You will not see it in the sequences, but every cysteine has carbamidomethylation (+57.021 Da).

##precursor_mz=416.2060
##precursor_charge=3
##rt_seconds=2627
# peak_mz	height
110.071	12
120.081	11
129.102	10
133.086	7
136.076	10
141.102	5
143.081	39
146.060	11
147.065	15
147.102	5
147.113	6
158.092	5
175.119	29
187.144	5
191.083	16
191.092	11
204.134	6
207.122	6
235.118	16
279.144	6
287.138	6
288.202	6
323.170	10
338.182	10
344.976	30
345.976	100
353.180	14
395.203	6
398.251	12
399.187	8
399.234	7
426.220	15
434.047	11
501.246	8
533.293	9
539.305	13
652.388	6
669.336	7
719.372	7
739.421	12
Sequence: SMGTMSLIHNR
P(correct): 99%
PTMs: none | Molecular formula: C50H87N17O16S2 | Theoretical neutral mass: 1245.5958 Da | Precursor error: +0.3 ppm | Intensity explained: 20% | Precursor neutral mass: 1245.596 Da
Labelled peaks: 110.07 -> H immonium; 158.09 -> y1-NH3; 175.12 -> y1; 191.08 -> a2; 426.22 -> y3; 539.31 -> y4; 652.39 -> y5; 739.42 -> y6

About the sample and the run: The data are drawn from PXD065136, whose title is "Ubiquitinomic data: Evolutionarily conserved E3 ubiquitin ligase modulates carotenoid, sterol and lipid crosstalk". Sample source (organism): Phaffia rhodozyma. Sample conditions: strain: CBS 6938; material: cells; time: 12 h culture; extract: K-ε-GG ubiquitin remnant peptide enrichment. Peptides were generated by digestion with trypsin. Precursors were fragmented using HCD; instrument: Q Exactive HF-X.